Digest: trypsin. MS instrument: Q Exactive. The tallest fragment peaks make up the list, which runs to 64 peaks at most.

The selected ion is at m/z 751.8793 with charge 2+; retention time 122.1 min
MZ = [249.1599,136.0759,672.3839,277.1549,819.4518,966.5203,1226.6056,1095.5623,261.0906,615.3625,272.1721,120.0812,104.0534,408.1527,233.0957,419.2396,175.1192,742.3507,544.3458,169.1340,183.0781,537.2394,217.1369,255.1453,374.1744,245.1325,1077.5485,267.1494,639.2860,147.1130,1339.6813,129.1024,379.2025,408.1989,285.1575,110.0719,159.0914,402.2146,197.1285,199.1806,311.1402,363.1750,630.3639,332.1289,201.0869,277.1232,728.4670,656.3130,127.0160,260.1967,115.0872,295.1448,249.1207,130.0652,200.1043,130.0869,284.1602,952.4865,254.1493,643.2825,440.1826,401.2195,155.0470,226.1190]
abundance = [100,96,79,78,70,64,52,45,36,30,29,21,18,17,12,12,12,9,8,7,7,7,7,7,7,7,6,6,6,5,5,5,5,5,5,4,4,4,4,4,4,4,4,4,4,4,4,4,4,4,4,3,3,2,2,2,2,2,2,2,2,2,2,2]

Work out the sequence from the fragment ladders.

The uncharged mass of the precursor at m/z 751.8793 (2+) is 1501.744 Da.

y ladder (C-terminus first), start = water + proton (19.018):
y1 175.1192: +156.1014 = R
y2 272.1721: +97.0529 = P
y3 419.2396: +147.0675 = F
y5 615.3625: +196.1229 = a gap that fits P + V (order open)
y6 672.3839: +57.0214 = G
y7 819.4518: +147.0679 = F
y8 966.5203: +147.0685 = F
y9 1095.5623: +129.0420 = E
y10 1226.6056: +131.0433 = M
y11 1339.6813: +113.0757 = L/I
What remains between the final y ion and the whole peptide (MH+)? 163.07 = Y

b-ion series, N-terminus onward, starting at 1.007 (a proton):
b2 277.1549: +276.1476 = a gap that fits L/I + Y (order open)
b3 408.1989: +131.0440 = M
b4 537.2394: +129.0405 = E

The steps fix YLMEFFG<196.1229>FPR, where a mass stands for residues that they leave open. I and L are not distinguished.

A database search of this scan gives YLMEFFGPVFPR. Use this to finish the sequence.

196.1229 Da is PV, whose residues add up to 196.121.
Whole peptide: calculated 1501.743 Da, measured 1501.744.

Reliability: 99%
Fragment ions:
  104.05 immonium M
  120.08 immonium F
  136.08 immonium Y
  169.13 int PV-CO
  175.12 y1
  197.13 int PV
  217.14 int LM-CO
  233.10 int ME-CO
  245.13 int LM
  249.16 a2
  254.15 int GPV
  255.15 y2-NH3
  261.09 int ME
  267.15 int FF-CO
  272.17 y2
  277.15 b2
  295.14 int FF
  374.17 int LME
  401.22 int FGPV
  402.21 y3-NH3
  408.20 b3
  419.24 y3
  537.24 b4
  615.36 y5
  672.38 y6
  819.45 y7
  966.52 y8
  1077.55 y9-H2O
  1095.56 y9
  1226.61 y10
  1339.68 y11
Looks chimeric with: AAYAEHVPLVGIC(cam)FGHQIIAQALGGAVIK (4+, m/z 751.66): y1 147.11, y2 260.20, y6 544.35, b6 643.28, y8 728.47, b7 742.35, b9 952.49